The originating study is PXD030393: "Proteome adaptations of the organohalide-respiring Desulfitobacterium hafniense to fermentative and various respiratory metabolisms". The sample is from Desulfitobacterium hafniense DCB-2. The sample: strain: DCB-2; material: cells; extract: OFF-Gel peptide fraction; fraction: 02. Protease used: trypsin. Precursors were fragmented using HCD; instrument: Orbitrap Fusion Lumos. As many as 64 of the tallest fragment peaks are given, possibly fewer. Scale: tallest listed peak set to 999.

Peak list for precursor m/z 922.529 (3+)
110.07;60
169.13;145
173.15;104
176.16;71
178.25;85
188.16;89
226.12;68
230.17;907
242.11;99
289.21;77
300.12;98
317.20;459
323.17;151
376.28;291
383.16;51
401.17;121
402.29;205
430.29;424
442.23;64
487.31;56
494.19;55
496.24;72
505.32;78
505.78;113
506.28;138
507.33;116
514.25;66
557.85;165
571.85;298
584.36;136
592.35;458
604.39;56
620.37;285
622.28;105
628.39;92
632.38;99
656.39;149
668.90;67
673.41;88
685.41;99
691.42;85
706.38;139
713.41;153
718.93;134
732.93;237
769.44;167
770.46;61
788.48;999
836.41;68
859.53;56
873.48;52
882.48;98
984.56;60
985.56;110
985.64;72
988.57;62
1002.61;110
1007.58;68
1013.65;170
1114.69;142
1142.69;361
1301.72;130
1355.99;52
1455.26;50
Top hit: (tmt)-SLPEK(tmt)EPPQPSDTLPVSEK(tmt) - near certain, 99%
Mods: a TMT 6/10/11-plex tag on the N-terminus, a TMT 6/10/11-plex tag on K5 and a TMT 6/10/11-plex tag on K19
Share of listed intensity explained: 76%
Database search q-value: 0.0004
Protein match: ATP-dependent DNA helicase RecG (Dhaf_3834, B8FS62)
Residues: 109-127
Organism: Desulfitobacterium hafniense
Neutral mass: 2764.565 Da
Order taken from the database: P3-E4, P10-D12, T13-L14
Annotated peaks:
int(PQ): 226.12
tag ion: 230.17
a_1: 289.21
int(PSD): 300.12
b_1: 317.20
int(PPQ): 323.17
y_1: 376.28
int(PSDT): 401.17
a_2: 402.29
b_2: 430.29
y_2-H2O: 487.31
y_2: 505.32
b_5²⁺: 507.33
int(PSDTL): 514.25
b_6²⁺: 571.85
int(PEK(tmt)): 584.36
y_3: 592.35
b_7²⁺: 620.37
int(PPQPSD): 622.28
a_4: 628.39
b_4: 656.39
b_8²⁺: 668.90
y_4-H2O: 673.41
y_4: 691.42
y_11-H2O²⁺: 706.38
int(PEK(tmt)E): 713.41
b_9²⁺: 732.93
y_5-H2O: 770.46
y_5: 788.48
b_12-H2O²⁺: 873.48
b_12²⁺: 882.48
a_5: 985.64
y_7: 1002.61
b_5: 1013.65
a_6: 1114.69
b_6: 1142.69
y_10: 1301.72